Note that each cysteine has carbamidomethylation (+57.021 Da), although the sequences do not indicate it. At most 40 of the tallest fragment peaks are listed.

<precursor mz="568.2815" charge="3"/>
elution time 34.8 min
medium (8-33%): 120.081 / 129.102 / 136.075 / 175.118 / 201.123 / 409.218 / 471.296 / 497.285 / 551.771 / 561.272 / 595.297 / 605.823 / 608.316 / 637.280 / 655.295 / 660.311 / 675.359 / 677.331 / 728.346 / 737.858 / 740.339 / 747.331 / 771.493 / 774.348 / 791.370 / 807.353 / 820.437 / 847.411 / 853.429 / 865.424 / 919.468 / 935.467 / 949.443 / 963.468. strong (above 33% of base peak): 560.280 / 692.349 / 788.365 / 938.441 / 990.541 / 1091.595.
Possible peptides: {"DIMDHTGIKPWFSR": "99%"}
PTMs: none; Calculated mass: 1701.8297 Da; Protein match: Prostaglandin E synthase 2 (PPAR00522_LOCUS386, A0A7S0Y748); Residues: 351-364; Observed mass: 1701.823 Da
Annotation: {"y1": 175.118, "y3": 409.218, "y4": 595.297, "y5": 692.349, "y6": 820.437, "y8": 990.541, "y9": 1091.595, "y12^2+": 737.858, "y10-18^2+": 605.823, "a2": 201.123, "immonium F": 120.081}

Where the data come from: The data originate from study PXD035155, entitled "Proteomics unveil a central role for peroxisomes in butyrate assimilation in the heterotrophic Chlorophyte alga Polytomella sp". The sample originates from Polytomella sp. SAG 198.80. Conditions of this sample: strain: SAG 198.80; material: cells; medium: HBP medium with butyrate (1 gC/L); time: exponential growth phase. The sample was digested using trypsin. Acquisition instrument: Q Exactive HF.